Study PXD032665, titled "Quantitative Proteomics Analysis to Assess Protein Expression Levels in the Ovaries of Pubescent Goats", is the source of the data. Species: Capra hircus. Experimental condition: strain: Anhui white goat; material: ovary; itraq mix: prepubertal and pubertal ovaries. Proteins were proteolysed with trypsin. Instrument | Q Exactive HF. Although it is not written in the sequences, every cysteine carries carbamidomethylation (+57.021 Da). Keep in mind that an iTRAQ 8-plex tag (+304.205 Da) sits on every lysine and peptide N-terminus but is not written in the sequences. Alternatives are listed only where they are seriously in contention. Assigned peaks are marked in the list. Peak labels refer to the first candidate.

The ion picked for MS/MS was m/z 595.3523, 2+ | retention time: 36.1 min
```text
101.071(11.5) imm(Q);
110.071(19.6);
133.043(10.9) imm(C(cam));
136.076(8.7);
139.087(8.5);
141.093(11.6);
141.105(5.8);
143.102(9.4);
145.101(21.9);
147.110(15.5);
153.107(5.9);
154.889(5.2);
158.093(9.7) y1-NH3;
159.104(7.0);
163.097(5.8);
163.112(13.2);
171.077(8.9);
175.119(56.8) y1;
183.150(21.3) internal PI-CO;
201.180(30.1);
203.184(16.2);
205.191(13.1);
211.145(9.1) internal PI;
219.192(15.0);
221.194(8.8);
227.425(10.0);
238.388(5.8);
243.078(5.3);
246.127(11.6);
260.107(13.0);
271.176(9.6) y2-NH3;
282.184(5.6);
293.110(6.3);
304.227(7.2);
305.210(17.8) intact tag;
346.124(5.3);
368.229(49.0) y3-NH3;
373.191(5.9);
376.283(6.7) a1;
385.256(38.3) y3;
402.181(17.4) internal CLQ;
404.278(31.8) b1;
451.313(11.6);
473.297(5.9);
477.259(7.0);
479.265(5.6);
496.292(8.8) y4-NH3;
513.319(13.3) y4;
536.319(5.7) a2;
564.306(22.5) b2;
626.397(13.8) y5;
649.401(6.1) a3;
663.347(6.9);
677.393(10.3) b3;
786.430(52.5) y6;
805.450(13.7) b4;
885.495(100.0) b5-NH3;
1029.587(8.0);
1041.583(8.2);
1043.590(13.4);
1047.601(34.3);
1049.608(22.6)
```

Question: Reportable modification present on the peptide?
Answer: None to report.

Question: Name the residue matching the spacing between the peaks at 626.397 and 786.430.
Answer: Peak-to-peak difference 160.033; matches cysteine (C) with carbamidomethylation, residue mass 160.031.

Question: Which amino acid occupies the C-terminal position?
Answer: R, that is, arginine.

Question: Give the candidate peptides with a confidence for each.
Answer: VCLQPIR, high

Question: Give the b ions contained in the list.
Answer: b1, b2, b3 and b4.

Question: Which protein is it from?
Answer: Receptor-type tyrosine-protein phosphatase S (A0A8C2P9B8), residues 1851 to 1857 (other genes whose proteins hold it: 19).

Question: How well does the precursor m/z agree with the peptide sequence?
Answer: Since the calculated m/z is 595.3551, the error works out to -4.6 ppm.

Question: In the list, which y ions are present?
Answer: y1, y3, y4, y5 and y6.